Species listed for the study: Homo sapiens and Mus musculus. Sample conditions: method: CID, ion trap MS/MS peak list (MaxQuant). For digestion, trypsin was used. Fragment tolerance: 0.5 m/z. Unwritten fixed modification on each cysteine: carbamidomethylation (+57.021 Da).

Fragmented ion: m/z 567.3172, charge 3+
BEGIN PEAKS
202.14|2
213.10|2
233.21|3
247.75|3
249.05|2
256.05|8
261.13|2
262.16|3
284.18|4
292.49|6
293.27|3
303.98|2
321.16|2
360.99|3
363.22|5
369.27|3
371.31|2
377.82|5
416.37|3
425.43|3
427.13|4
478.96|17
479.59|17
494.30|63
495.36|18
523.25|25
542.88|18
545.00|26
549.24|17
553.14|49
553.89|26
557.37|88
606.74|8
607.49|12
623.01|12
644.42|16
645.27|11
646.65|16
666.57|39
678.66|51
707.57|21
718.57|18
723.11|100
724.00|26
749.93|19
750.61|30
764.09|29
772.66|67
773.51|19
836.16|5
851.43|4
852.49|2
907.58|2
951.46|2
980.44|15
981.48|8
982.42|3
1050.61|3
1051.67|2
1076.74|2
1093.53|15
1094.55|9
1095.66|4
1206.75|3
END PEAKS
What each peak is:
284.18  y2+
494.30  y4+
247.75  y4++
607.49  y5+
360.99  y6++
425.43  y7++
623.01  y10++
666.57  y11++
723.11  y12++
772.66  y13++
256.05  b2+
369.27  b3+
851.43  b7+
980.44  b8+
1093.53  b9+
1206.75  b10+
416.37  y7-H2O++
495.36  y4+ isotope
852.49  b7+ isotope
981.48  b8+ isotope
1094.55  b9+ isotope
Peptide call: [+43.0058]-LVISHEEELIPLHK
Match confidence: highly likely
Modified residues: carbamylation on the N-terminus | Calculated mass: 1698.9305 Da | Intensity explained: 39% | Bond coverage: 9 of 13 | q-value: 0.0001 | Order not shown by the fragments: H5-E7, P11-L12, H13-K14